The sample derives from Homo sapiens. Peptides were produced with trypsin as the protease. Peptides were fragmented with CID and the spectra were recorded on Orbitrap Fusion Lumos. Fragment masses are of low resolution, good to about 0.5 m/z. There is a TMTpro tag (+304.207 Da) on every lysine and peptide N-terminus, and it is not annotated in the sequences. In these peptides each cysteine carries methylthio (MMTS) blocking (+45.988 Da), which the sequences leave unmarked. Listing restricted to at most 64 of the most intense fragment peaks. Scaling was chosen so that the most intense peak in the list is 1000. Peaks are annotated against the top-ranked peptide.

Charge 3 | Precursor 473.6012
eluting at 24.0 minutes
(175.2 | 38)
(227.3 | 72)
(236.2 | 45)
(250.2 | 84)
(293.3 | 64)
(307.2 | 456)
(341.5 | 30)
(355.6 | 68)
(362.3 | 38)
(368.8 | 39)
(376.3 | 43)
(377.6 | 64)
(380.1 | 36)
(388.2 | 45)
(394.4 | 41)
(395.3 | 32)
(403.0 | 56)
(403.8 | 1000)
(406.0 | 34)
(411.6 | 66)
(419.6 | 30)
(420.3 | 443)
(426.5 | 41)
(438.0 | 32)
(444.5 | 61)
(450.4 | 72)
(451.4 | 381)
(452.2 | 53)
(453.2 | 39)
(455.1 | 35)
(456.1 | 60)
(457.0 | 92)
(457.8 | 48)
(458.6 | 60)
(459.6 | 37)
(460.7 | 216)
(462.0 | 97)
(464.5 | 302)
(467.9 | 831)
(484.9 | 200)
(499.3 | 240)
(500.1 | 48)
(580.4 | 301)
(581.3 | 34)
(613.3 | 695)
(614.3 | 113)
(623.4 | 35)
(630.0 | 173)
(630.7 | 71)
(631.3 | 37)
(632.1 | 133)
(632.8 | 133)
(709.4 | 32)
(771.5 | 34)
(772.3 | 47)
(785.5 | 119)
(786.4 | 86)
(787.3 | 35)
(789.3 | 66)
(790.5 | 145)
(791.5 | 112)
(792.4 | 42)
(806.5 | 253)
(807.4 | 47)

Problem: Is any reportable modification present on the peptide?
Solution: No modifications to list.

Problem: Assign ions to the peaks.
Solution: b2 2+ at 250.2; b3 2+ at 307.2; b1 at 362.3; y4 2+ at 403.8; b5 2+ at 420.3; y1 at 451.4; y1 isotope at 452.2; y5 2+ at 460.7; precursor-H2O 3+ at 467.9; b6 2+ at 484.9; b2 at 499.3; b2 isotope at 500.1; y2 at 580.4; y2 isotope at 581.3; b3 at 613.3; b3 isotope at 614.3; y3 at 709.4; y4 at 806.5; y4 isotope at 807.4

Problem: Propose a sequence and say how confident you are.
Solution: GHNPEEK
Chance of being right: 99%

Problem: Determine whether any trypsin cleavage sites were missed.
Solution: No missed sites.

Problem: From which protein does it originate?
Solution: Calmodulin-regulated spectrin-associated protein 2 (CAMSAP2, Q08AD1), residues 1065 to 1071.